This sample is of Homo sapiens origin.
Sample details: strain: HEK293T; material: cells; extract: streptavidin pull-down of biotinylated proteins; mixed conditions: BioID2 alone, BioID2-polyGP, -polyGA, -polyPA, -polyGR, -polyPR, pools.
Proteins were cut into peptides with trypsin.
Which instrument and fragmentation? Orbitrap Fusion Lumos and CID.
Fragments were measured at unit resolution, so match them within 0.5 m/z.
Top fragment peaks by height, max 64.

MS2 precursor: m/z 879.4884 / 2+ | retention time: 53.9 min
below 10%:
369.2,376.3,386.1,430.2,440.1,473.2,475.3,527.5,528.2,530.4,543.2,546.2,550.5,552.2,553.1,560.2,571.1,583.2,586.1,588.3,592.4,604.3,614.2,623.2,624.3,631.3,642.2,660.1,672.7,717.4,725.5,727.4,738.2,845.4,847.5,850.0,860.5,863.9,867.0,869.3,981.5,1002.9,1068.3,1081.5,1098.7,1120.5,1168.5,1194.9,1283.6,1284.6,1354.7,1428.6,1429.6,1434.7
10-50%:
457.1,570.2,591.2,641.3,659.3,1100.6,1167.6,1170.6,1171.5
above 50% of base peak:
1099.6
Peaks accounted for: 376.3 -> y1; 386.1 -> b5-H2O; 457.1 -> b6-H2O; 560.2 -> a7; 570.2 -> b7-H2O; 571.1 -> b7-H2O M+1; 588.3 -> b7; 604.3 -> y3; 631.3 -> a8; 641.3 -> b8-H2O; 642.2 -> b8-H2O M+1; 659.3 -> b8; 660.1 -> b8 M+1; 717.4 -> y4; 1099.6 -> y8; 1100.6 -> y8 M+1; 1170.6 -> y9; 1171.5 -> y9 M+1; 1283.6 -> y10; 1284.6 -> y10 M+1
Top hit: SMGGAAIAPPTSLVEK[TMT6plex] 99%
Monoisotopic mass: 1756.9596 Da | Bonds covered: 6 of 15 | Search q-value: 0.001 | From protein: Splicing factor 45 (RBM17, Q96I25) | Taxon: Homo sapiens